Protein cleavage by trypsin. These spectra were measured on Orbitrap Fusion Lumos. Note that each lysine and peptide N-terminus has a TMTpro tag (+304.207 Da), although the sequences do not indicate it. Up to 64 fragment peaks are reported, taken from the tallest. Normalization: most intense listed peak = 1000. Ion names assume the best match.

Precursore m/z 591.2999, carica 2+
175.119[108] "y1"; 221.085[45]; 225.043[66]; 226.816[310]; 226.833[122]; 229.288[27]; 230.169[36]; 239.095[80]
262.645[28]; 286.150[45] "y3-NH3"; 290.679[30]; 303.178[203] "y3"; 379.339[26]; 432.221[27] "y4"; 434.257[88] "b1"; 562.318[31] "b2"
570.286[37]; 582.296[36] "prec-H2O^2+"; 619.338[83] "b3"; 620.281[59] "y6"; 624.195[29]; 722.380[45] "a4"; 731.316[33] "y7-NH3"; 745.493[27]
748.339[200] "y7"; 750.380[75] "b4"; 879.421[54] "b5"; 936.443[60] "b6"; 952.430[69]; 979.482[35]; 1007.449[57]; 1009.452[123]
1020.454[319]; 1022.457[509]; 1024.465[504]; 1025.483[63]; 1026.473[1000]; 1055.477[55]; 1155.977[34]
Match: EQGMEGAR (high, 99%)
Modified residues: only the fixed ones
Elemental formula: C41[13C]7H81N13[15N]2O17S
Mass error: +1.8 ppm
Share of listed intensity explained: 24%
Bond coverage: 7 of 7
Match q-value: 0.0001
Precursor neutral mass: 1180.585 Da